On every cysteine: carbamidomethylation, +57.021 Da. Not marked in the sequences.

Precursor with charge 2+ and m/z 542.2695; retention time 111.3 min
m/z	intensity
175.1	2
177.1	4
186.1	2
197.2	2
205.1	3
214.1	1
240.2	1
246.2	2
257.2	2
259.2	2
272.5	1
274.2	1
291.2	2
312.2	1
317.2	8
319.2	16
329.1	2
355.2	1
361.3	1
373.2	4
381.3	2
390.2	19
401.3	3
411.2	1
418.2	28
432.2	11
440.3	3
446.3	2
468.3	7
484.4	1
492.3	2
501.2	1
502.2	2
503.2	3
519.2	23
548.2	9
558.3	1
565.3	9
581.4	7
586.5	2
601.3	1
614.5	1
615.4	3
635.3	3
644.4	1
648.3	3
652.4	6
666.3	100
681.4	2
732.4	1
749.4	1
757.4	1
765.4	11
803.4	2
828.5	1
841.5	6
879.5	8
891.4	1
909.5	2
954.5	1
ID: GFNVFSDAAR
Probability: 99%
Calculated mass: 1082.5145 Da
Precursor mass error: +9.2 ppm
Matched intensity: 78%
Bond coverage: 8 of 9
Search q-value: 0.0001
Order not shown by the fragments: G1-F2
Fragment annotation: y1 175.1 | a2 177.1 | b2 205.1 | y2 246.2 | y3 317.2 | b3 319.2 | a4 390.2 | b4-NH3 401.3 | b4 418.2 | y4 432.2 | y8^2 440.3 | y5-NH3 502.2 | y5 519.2 | b5-NH3 548.2 | b5 565.3 | b6-NH3 635.3 | y6-H2O 648.3 | b6 652.4 | y6 666.3 | y7 765.4 | y8 879.5

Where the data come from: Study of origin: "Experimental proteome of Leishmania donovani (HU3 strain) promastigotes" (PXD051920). Organism: Leishmania donovani. Recorded for this sample: strain: HU3; material: promastigote cells; time: mid-logarithmic growth phase; medium: RPMI with 10% fetal bovine serum and hemin. Protease: trypsin. Data were collected on LTQ Orbitrap Velos. The fragment scans are low resolution (about ±0.5 m/z).